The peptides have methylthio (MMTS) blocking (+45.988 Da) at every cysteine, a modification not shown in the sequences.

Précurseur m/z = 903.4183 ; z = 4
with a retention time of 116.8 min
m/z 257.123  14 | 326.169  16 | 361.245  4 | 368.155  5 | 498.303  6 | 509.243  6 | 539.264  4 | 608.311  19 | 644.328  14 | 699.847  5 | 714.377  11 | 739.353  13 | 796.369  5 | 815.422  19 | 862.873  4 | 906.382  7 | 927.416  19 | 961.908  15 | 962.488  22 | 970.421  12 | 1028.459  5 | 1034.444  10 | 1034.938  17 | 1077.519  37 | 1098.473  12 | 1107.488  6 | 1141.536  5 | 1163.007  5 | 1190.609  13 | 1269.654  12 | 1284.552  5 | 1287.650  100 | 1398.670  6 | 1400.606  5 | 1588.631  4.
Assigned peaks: y3 +TLK 361.245, y4 +H 498.303, y6 +SE 714.377, y7 +T 815.422, y8 +F 962.488, y9 +D 1077.519, y9++ 539.264, y10 +L 1190.609, y11 +P 1287.650, y11++ 644.328, b5 509.243, b6 +V 608.311, b7 +M 739.353, b8 +G 796.369, b9 +M 927.416, b12 +IED 1284.552, b16++ 862.873, b17++ +S 906.382, b18++ +Q 970.421, b19++ +Q 1034.444, b20++ +Q 1098.473, y11-H2O 1269.654, y12-NH3 1398.670, y12-NH3++ 699.847, b18-NH3++ 961.908, internal QQ 257.123, internal PLD 326.169, internal EHT 368.155, b19++ iso1 1034.938
Leading candidate: SLGNHVMGMIEDDHSTSQQQQPLDFTSEHTLK
Confidence: near certain
Modifications: none; Elemental formula: C151H236N44O55S2; Monoisotopic mass: 3609.6464 Da; Mass error: -0.6 ppm; Explained intensity: 94%; Backbone bonds with an ion: 19 of 31

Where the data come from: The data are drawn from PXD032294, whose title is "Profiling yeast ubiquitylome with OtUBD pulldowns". Species of origin: Saccharomyces cerevisiae. The sample: material: whole cell lysate, affinity pulldown eluate; medium: YPD; time: mid-exponential phase. Proteins were proteolysed with trypsin. For these measurements the instrument was Q Exactive.